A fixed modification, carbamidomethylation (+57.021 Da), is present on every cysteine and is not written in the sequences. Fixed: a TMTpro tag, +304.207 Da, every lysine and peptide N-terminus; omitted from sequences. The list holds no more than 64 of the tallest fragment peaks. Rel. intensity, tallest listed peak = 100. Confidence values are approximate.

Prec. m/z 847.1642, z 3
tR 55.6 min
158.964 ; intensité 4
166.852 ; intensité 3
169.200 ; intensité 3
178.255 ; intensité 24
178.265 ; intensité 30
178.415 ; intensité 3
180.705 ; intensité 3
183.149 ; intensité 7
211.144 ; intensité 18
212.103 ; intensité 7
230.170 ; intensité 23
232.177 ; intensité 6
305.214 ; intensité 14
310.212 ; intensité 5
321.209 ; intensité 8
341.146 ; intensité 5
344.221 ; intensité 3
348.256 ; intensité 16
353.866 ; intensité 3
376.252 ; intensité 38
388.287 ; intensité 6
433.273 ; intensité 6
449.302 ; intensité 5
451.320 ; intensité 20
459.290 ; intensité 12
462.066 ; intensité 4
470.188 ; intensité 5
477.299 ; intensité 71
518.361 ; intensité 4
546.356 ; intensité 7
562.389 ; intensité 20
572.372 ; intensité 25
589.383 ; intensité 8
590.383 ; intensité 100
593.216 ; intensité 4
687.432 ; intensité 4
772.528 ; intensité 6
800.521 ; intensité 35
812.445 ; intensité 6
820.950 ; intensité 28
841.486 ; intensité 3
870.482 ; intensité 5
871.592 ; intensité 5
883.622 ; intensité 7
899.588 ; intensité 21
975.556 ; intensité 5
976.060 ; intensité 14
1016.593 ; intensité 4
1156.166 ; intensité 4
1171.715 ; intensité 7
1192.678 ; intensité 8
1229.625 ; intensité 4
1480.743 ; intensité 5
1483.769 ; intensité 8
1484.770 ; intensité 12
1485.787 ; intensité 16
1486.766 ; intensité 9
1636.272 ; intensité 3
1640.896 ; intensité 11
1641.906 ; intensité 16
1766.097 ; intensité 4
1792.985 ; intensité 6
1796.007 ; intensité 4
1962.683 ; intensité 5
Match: ATIPLVPNEECQKK, probability 0.99
Modifications: only the fixed ones; Molecular formula: C94[13C]21H194N22[15N]6O32S; Monoisotopic mass: 2538.4661 Da; Precursor mass error: +1.8 ppm; Explained intensity: 67%; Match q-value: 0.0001; Protein's organism: Mus musculus; Observed mass: 2538.471 Da; Order not fixed by the main ion series: P7-E10, C11-Q12
Peaks accounted for:
  183.149 internal IP-CO
  211.144 internal IP
  212.103 internal PN
  305.214 intact tag
  310.212 internal PLV
  341.146 internal PNE
  348.256 a1
  376.252 b1
  449.302 a2
  451.320 y1
  459.290 b2-H2O
  470.188 internal PNEE
  477.299 b2
  562.389 a3
  572.372 b3-H2O
  590.383 b3
  687.432 b4
  772.528 a5
  800.521 b5
  812.445 y8-NH3++
  820.950 y8++
  841.486 precursor-NH3+++
  870.482 y9++
  871.592 a6
  883.622 y2
  899.588 b6
  975.556 y11++
  1171.715 y4
  1640.896 y8
  1641.906 y8 iso1

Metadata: Species sampled: Mus musculus. Sample conditions: material: heart. Protease for the digest: trypsin. MS/MS on Orbitrap Fusion Lumos, fragmentation by HCD.